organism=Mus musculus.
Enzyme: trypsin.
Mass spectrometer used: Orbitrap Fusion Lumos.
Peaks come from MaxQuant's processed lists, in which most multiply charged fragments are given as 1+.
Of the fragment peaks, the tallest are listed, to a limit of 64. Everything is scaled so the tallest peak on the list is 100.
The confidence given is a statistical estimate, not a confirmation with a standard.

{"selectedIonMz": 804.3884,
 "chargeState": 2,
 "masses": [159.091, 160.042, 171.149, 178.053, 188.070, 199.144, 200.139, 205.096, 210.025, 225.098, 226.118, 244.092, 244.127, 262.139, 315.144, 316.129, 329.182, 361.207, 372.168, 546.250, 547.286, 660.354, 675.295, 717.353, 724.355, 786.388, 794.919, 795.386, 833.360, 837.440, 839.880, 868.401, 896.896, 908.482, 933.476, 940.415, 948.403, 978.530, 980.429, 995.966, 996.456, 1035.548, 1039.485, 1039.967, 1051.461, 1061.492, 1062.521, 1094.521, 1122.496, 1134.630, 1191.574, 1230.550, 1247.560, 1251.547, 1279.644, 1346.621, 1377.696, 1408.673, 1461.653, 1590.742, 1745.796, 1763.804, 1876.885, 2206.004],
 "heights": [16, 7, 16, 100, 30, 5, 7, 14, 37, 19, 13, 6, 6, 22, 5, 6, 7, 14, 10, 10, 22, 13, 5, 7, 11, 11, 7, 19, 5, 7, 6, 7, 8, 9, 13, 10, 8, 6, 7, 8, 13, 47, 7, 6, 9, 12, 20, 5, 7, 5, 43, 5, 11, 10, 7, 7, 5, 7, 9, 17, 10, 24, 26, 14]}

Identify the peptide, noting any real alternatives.
SSNKEEC(+57.02)LLWVDK
Estimated confidence: 99%

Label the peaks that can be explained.
immonium W: 159.091
y2-H2O: 244.127
y2: 262.139
y3: 361.207
b5: 546.250
y4: 547.286
b6: 675.295
y11²⁺: 717.353
precursor-H2O²⁺: 795.386
y7: 933.476
b8: 948.403
b9: 1061.492
y8: 1062.521
y9: 1191.574
b10-NH3: 1230.550
b10: 1247.560
b11: 1346.621
b12: 1461.653